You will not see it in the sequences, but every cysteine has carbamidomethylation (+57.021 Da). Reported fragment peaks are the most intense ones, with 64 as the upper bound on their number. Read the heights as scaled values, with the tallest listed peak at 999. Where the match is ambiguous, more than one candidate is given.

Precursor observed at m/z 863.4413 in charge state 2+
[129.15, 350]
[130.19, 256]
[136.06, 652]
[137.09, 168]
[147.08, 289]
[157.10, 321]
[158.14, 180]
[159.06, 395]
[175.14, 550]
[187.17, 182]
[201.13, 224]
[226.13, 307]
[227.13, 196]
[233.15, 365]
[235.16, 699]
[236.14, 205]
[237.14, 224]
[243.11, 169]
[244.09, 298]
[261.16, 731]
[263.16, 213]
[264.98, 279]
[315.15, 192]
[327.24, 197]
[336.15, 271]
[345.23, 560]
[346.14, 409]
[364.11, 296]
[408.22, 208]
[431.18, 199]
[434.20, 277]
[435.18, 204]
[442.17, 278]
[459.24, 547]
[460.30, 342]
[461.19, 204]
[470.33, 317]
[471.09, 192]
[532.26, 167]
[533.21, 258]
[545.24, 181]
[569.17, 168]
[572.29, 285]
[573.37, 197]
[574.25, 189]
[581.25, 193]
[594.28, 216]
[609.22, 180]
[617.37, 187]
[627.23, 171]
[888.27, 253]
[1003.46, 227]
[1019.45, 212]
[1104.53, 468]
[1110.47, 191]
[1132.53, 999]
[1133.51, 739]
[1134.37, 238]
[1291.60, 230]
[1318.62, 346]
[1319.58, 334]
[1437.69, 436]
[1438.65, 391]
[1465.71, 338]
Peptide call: LFFGDRPVAEWFNK, confident, 99%
Mods: none
Formula: C84H116N20O20
Calculated monoisotopic mass: 1724.8675 Da
Precursor mass error: +0.3 ppm
Bonds covered: 5 of 13
Protein match: Nitrogenase-associated protein (Tery_3773, Q10Y53)
Organism: Trichodesmium erythraeum
Measured neutral mass: 1724.868 Da
Fragment matches:
ion	m/z
y1	147.08
y4	594.28
y11	1318.62
y12	1465.71
b9	1003.46
b10	1132.53
y1-H2O	129.15
a2	233.15
b2-H2O or y2-H2O	243.11
y2-NH3 or b2-NH3	244.09
y2 or b2	261.16
y3 or b3	408.22
imm W	159.06
b10 isotope	1133.51
y11 isotope	1319.58

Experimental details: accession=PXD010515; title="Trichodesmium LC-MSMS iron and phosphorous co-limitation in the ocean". The specimen is from Trichodesmium erythraeum IMS101. Recorded for this sample: strain: IMS101. Proteolysis was carried out with trypsin. The instrument used was Orbitrap Fusion. Fragment tolerance: 0.5 m/z.